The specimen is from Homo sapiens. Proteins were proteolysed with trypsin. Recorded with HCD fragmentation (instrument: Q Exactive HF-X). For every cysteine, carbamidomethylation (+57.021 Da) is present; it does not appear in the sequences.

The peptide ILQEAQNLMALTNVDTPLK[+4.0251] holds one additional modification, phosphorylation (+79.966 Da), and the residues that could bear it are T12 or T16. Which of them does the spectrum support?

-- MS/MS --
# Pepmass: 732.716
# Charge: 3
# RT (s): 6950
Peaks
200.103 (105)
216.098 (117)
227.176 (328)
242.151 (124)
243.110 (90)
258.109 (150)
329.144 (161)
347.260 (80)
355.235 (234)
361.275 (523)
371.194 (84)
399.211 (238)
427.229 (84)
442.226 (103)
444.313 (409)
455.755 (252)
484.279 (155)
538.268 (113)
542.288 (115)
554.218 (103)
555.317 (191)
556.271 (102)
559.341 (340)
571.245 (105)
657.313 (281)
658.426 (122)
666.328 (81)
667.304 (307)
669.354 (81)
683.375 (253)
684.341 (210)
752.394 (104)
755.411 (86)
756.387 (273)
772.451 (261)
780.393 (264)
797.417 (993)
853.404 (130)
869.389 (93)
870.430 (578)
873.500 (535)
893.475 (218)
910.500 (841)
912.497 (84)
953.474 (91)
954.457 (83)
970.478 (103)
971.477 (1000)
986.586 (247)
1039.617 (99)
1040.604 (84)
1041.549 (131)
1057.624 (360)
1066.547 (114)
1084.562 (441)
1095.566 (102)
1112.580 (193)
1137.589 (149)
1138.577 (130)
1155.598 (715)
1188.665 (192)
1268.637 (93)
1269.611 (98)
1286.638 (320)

The position is T16, as in ILQEAQNLMALTNVDT[+79.9663]PLK[+4.0251]. Ion evidence (y5+ at 657.313, y6+ at 756.387 and y7+ at 870.430) fits T16, not T12.

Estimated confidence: almost certain
Annotation: internal AQ (200.103), internal TN (216.098), b2+ (227.176), internal LQ (242.151), internal QN (243.110), internal QE (258.109), internal QEA (329.144), b3+ (355.235), y3+ (361.275), internal LQE (371.194), internal AQNL (427.229), y4-H3PO4+ (444.313), b4+ (484.279), y4+ (542.288), b5+ (555.317), y5-H3PO4+ (559.341), y5+ (657.313), b6+ (683.375), y6+ (756.387), y7-H3PO4+ (772.451), b7-NH3+ (780.393), b7+ (797.417), y7-NH3+ (853.404), y7+ (870.430), y8-H3PO4+ (873.500), b8-NH3+ (893.475), b8+ (910.500), y8-H2O+ (953.474), y8-NH3+ (954.457), y8+ (971.477), y9-H3PO4+ (986.586), b9+ (1041.549), y10-H3PO4+ (1057.624), y9-H2O+ (1066.547), y9+ (1084.562), b10+ (1112.580), y10-H2O+ (1137.589), y10-NH3+ (1138.577), y10+ (1155.598), y11-H3PO4+ (1188.665), y11-H2O+ (1268.637), y11-NH3+ (1269.611), y11+ (1286.638)